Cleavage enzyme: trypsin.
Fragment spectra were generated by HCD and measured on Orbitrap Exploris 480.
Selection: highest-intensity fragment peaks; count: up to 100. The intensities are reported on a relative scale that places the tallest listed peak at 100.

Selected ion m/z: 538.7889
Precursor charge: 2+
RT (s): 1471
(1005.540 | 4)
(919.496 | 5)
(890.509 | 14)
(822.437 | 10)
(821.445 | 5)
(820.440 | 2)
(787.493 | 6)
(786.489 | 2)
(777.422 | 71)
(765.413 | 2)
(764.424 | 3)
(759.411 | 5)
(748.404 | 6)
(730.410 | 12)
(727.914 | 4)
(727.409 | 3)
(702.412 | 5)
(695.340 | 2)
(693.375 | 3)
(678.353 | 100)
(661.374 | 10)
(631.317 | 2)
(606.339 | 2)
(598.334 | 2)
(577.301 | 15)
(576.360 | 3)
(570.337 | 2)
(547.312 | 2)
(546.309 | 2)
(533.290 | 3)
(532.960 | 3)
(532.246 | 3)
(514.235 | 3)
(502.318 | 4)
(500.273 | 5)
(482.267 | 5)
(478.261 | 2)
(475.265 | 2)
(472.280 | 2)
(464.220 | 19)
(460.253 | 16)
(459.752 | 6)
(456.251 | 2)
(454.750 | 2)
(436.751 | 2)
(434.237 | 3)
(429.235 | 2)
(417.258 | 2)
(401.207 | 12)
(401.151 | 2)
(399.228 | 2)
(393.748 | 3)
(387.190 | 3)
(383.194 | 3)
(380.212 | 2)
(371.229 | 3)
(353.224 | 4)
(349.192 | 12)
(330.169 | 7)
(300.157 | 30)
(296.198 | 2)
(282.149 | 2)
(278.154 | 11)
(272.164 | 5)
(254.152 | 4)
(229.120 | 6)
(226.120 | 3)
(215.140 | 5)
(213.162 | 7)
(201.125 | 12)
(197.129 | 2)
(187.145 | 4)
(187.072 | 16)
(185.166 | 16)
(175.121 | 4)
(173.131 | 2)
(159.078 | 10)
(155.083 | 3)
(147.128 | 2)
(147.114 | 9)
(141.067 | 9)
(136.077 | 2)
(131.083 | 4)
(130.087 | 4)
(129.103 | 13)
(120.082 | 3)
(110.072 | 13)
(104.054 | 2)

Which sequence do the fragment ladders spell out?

For the precursor at m/z 538.7889 in charge state 2+, the neutral mass is 1075.563 Da.

y ions, from the C-terminus, starting at water plus a proton (19.018):
y1 147.114: +128.096 = K
y2 278.154: +131.040 = M
y3 349.192: +71.038 = A
y4 464.220: +115.028 = D
y5 577.301: +113.081 = L/I
y6 678.353: +101.052 = T
y7 777.422: +99.069 = V
y8 890.509: +113.087 = L/I
y9 1005.540: +115.031 = D
MH+ exceeds the last y ion by 71.03, corresponding to A

The b series is read from the N-terminus and starts from a proton (1.007):
b? 187.072: +186.065 = maybe W, or A + D, or E + G; order not shown
b? 300.157: +113.085 = L/I
b? 399.228: +99.071 = V
b? 500.273: +101.045 = T

Matched peptide: ADIVTIDAMK. Calculated mass: 1075.558 Da. The ladders do not distinguish L from I.

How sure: 0.99
Peak identities:
* 147.114 = y1 +K
* 278.154 = y2 +M
* 349.192 = y3 +A
* 464.220 = y4 +D
* 577.301 = y5 +I
* 678.353 = y6 +T
* 777.422 = y7 +V
* 890.509 = y8 +I
* 1005.540 = y9 +D
* 187.072 = b2 +AD
* 300.157 = b3 +I
* 399.228 = b4 +V
* 500.273 = b5 +T
* 129.103 = y1-H2O
* 130.087 = y1-NH3
* 759.411 = y7-H2O
* 380.212 = y7-H2O++
* 436.751 = y8-H2O++
* 282.149 = b3-H2O
* 482.267 = b5-H2O
* 159.078 = a2
* 272.164 = a3
* 371.229 = a4
* 472.280 = a5
* 173.131 = VT-CO internal
* 185.166 = IV-CO internal
* 187.145 = TI-CO internal
* 197.129 = TI-H2O internal
* 201.125 = VT internal
* 213.162 = IV internal
* 215.140 = TI internal
* 229.120 = DI internal
* 330.169 = TID internal
* 401.207 = TIDA internal
* 429.235 = DIVT internal
* 104.054 = imm M